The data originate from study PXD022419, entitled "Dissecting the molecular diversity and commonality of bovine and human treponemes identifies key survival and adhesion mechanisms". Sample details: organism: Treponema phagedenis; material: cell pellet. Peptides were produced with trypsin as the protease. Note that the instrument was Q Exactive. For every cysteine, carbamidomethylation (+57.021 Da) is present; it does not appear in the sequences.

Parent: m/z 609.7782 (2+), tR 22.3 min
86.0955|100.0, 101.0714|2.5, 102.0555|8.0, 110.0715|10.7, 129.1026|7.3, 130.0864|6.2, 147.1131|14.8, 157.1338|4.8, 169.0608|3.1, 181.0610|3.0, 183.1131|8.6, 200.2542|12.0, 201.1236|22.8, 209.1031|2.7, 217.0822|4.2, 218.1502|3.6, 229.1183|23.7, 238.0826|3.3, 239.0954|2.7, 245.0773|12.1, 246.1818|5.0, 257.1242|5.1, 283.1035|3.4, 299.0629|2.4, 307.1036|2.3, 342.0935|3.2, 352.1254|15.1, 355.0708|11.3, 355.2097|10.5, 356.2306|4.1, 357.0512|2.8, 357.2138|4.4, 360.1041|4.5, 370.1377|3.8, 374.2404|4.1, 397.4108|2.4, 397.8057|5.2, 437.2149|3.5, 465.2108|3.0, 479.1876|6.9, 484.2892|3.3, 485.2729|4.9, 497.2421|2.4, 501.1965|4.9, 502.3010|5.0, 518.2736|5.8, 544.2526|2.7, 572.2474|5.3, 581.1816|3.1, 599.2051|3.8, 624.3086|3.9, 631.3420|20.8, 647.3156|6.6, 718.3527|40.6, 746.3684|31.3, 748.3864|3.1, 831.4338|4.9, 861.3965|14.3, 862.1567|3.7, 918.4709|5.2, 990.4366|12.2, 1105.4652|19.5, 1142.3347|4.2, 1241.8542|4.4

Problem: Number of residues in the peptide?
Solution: A total of 10 residues.

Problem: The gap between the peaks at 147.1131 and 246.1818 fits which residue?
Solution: gap=99.0687; residue=valine (V); residue mass=99.0684

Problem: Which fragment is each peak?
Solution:
147.1131: y_1
246.1818: y_2
374.2404: y_3
502.3010: y_4
631.3420: y_5
746.3684: y_6
861.3965: y_7
990.4366: y_8
1105.4652: y_9
229.1183: b_2
129.1026: y_1-H2O
130.0864: y_1-NH3
356.2306: y_3-H2O
357.2138: y_3-NH3
484.2892: y_4-H2O
485.2729: y_4-NH3
201.1236: a_2
217.0822: internal DE-CO
245.0773: internal DE
257.1242: internal QQ
342.0935: internal DED-H2O
360.1041: internal DED
501.1965: internal N[+0.9840]EQQ
86.0955: immonium L/I
101.0714: immonium Q
102.0555: immonium E

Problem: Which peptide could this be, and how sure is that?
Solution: IDEDN[+0.9840]EQQVK
Confidence: high

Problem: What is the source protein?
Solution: Glutaconyl-CoA decarboxylase subunit alpha (FUT82_03405, A0AAE6ITU4, Treponema phagedenis), residues 23 to 32 (other genes whose proteins hold it: 1).

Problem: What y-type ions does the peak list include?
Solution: y1, y2, y3, y4, y5, y6, y7, y8 and y9.

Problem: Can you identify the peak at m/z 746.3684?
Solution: At m/z 746.3684 the ion is y_6, which denotes the last 6 residues (NEQQVK), charge 1+.

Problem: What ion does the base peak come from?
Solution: That peak, m/z 86.0955, is immonium L/I: the immonium ion of leucine or isoleucine.